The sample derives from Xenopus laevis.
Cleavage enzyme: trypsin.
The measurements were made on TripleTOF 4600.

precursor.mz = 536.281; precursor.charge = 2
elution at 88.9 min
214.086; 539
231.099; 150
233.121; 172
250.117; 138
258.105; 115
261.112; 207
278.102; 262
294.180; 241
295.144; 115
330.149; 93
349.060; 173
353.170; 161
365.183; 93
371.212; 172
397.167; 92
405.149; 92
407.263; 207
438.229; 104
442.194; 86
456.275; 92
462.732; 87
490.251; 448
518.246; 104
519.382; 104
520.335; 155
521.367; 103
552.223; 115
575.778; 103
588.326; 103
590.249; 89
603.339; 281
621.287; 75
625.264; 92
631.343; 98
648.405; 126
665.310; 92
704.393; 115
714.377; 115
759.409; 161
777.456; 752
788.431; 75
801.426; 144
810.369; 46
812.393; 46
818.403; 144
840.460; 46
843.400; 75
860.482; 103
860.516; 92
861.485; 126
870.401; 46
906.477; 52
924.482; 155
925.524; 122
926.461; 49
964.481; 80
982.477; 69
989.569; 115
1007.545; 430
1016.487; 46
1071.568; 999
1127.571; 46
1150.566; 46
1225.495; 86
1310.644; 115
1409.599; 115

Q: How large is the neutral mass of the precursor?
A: 1070.547 Da, where the mass equals 2 times (m/z − 1.00728).

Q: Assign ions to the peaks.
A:
| m/z | ion |
|---|---|
| 294.180 | y2 |
| 407.263 | y3 |
| 648.405 | y5 |
| 924.482 | y7 |
| 860.482 | y7-CH4SO |
| 906.477 | y7-H2O |
| 714.377 | b6-CH4SO |

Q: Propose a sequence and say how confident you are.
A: FM[+15.9949]EQIIFK (99%)

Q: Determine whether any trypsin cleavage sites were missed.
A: No, none.

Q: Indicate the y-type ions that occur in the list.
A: y2, y3, y5 and y7.

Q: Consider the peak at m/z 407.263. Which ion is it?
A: For m/z 407.263, the assignment is y3: the last 3 residues (IFK), charge 1+.

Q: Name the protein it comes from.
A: Actin-related protein 3-A (actr3-a, Q801P7), residues 92 to 99.